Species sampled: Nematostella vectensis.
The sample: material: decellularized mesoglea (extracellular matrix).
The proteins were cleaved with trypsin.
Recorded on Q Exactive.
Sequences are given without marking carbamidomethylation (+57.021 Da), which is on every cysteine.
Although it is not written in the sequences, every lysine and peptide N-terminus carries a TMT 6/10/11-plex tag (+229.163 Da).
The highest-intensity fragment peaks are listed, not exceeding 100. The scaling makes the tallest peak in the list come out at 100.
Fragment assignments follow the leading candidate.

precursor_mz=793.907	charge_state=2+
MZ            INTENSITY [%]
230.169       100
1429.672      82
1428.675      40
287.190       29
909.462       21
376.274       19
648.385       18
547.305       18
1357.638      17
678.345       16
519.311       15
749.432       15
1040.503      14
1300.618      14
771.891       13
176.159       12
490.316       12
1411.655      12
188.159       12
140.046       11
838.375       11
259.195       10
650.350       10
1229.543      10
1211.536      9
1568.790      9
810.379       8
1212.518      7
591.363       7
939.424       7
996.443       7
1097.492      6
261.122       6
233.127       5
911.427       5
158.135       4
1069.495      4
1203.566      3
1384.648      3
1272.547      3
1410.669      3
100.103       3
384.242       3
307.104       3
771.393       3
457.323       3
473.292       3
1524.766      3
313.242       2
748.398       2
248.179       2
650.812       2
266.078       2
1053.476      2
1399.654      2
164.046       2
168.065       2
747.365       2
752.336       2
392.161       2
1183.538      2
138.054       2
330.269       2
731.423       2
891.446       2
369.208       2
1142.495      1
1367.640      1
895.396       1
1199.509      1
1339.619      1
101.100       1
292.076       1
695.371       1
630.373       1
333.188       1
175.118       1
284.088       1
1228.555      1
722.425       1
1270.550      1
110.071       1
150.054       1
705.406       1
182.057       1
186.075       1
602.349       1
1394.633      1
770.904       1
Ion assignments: 230.169 = tag ion | 259.195 = a1 | 287.190 = b1 | 376.274 = y1 | 384.242 = b2 | 392.161 = internal-PYM | 473.292 = y2-NH3 | 490.316 = y2 | 519.311 = a3 | 547.305 = b3 | 591.363 = y3 | 630.373 = y4-H2O | 648.385 = y4 | 650.350 = a4 | 650.812 = y9^2+ | 678.345 = b4 | 731.423 = y5-H2O | 749.432 = y5 | 810.379 = a5 | 838.375 = b5 | 891.446 = y6-H2O | 909.462 = y6 | 911.427 = a6 | 939.424 = b6 | 996.443 = b7 | 1040.503 = y7 | 1069.495 = a8 | 1097.492 = b8 | 1183.538 = a9 | 1203.566 = y8 | 1211.536 = b9 | 1300.618 = y9
Possible sequences:
- GPYMCTGTNK: very strong, 99%
Chemical formula: C62[13C]8H113N15[15N]2O20S2; Theoretical neutral mass: 1585.7998 Da; Intensity explained: 55%; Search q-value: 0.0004; From protein: Ig-like domain-containing protein (NEMVEDRAFT_v1g2183, A7T5G7); Taxon: Nematostella vectensis; Precursor neutral mass: 1585.799 Da; Residues whose order the peaks leave open: none